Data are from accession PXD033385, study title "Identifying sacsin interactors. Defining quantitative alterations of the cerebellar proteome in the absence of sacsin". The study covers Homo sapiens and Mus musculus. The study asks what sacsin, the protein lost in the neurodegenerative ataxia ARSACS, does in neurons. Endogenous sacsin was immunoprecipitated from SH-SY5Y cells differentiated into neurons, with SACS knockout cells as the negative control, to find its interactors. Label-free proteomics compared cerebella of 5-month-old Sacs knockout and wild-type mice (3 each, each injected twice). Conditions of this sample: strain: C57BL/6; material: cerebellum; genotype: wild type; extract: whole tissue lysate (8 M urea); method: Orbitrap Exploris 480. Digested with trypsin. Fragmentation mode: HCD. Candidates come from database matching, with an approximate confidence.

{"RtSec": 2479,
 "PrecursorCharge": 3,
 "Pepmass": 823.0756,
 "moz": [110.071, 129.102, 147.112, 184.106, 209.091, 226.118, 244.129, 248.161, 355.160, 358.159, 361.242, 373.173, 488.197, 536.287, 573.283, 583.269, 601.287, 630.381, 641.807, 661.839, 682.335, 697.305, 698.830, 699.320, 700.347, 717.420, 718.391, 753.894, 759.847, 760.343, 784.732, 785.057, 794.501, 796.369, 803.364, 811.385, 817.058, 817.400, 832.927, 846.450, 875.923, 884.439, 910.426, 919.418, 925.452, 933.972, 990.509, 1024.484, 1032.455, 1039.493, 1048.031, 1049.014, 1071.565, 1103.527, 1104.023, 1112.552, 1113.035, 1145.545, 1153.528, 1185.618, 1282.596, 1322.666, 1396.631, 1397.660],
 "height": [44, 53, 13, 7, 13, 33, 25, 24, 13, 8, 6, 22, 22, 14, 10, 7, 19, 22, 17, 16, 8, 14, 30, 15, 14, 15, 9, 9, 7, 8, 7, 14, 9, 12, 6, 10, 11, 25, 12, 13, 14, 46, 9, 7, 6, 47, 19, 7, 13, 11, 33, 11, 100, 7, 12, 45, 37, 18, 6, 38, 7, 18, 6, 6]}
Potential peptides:
1) DKEDLVCSAALHNPQESPATLTK [99%]
Formula: C104H171N29O38S
Mass error: -0.4 ppm
Bonds covered: 18 of 22
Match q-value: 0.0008
Species: Mus musculus
Precursor neutral mass: 2466.205 Da
Order taken from the database: S8-A9, P14-Q15, P18-T20
Peaks accounted for: 1071.57 -> y10; 129.10 -> y1-H2O; 933.97 -> y18 2+; 884.44 -> y17 2+; 1112.55 -> y21 2+; 110.07 -> immonium H; 1185.62 -> y11; 1048.03 -> y20 2+; 226.12 -> b2-H2O; 698.83 -> b13 2+; 244.13 -> b2; 817.40 -> parent-NH3 3+; 248.16 -> y2; 630.38 -> y6; 373.17 -> b3; 488.20 -> b4; 601.29 -> b5; 990.51 -> y19 2+; 1145.55 -> b11; 1322.67 -> y12; 641.81 -> b12 2+; 661.84 -> y12 2+; 717.42 -> y7; 536.29 -> y10 2+; 875.92 -> b16 2+; 700.35 -> b6; 147.11 -> y1; 846.45 -> y8; 355.16 -> b3-H2O; 1032.46 -> b10; 832.93 -> y16 2+; 1104.02 -> y21-NH3 2+; 817.06 -> parent-H2O 3+; 811.39 -> b15 2+; 573.28 -> b11 2+; 753.89 -> y14 2+; 910.43 -> b17-H2O 2+; 718.39 -> y13 2+; 358.16 -> internal EDL; 682.34 -> b6-H2O; 583.27 -> b5-H2O; 919.42 -> b17 2+; 1282.60 -> b12; 1103.53 -> y21-H2O 2+; 784.73 -> y22 3+; 925.45 -> y18-NH3 2+; 361.24 -> y3; 1396.63 -> b13; 803.36 -> b7